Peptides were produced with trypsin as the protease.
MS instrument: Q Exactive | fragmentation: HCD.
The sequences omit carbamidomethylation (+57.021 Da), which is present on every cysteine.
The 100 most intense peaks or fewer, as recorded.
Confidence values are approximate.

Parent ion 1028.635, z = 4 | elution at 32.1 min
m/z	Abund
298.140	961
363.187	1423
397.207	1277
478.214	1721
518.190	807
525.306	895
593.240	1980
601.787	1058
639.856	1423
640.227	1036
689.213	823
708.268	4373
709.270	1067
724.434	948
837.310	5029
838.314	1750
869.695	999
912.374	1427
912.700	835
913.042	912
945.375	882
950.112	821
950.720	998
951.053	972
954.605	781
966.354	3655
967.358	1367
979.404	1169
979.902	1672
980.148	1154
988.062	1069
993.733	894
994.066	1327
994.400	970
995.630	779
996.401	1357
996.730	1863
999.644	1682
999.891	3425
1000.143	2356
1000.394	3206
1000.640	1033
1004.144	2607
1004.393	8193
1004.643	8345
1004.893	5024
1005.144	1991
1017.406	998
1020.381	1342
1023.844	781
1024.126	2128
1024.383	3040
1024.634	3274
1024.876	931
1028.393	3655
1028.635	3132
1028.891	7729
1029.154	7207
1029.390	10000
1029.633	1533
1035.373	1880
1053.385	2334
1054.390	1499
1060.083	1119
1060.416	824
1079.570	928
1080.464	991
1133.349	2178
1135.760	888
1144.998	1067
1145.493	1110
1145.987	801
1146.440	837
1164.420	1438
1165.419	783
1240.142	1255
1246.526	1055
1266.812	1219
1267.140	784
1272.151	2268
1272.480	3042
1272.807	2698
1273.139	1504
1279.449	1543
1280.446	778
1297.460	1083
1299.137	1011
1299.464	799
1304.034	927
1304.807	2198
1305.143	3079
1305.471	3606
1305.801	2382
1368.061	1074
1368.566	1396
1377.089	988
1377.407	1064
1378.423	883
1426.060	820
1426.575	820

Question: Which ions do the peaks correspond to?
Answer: y3 +SEK 363.187, y4 +D 478.214, y5 +D 593.240, y6 +D 708.268, y7 +E 837.310, y8 +E 966.354, y9 +S(ph) 1133.349, y11^2 +DE 689.213, y33^3 1304.807, b7 724.434, b12^2 639.856, b19^2 1080.464, b20^2 +E 1144.998, b24^2 1368.061, b24^3 912.374, b25^3 +D 950.720, b26^3 +E 993.733, b33^3 1279.449, y9-H3PO4 1035.373, y9-H3PO4^2 518.190, y10-H3PO4 1164.420, y11-H3PO4^2 640.227, p-H3PO4^4 1004.144, p-H2O^4 1024.126, p-NH3^4 1024.383, p^4 1028.635, PAE internal 298.140, PAEV internal 397.207, PAEVK internal 525.306, y6 iso1 709.270, y7 iso1 838.314, b25^3 iso1 951.053, y8 iso1 967.358, b26^3 iso1 994.066, b26^3 iso2 994.400, p-H3PO4^4 iso1 1004.393, p-H3PO4^4 iso2 1004.643, p-H3PO4^4 iso3 1004.893, p-NH3^4 iso1 1024.634, p-NH3^4 iso2 1024.876, p^4 iso1 1028.891, b20^2 iso1 1145.493, b20^2 iso2 1145.987, y10-H3PO4 iso1 1165.419, y33^3 iso1 1305.143, y33^3 iso2 1305.471, y33^3 iso3 1305.801, b24^2 iso1 1368.566

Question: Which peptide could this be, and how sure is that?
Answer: AKPAEVKPAEEKPES(ph)DEEDESDDEDES(ph)EEDDDSEK (0.98)

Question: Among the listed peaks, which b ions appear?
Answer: b7, b12, b19, b20, b24, b25, b26 and b33.

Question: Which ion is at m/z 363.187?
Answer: m/z 363.187: y3, the last 3 residues (SEK), charge 1+.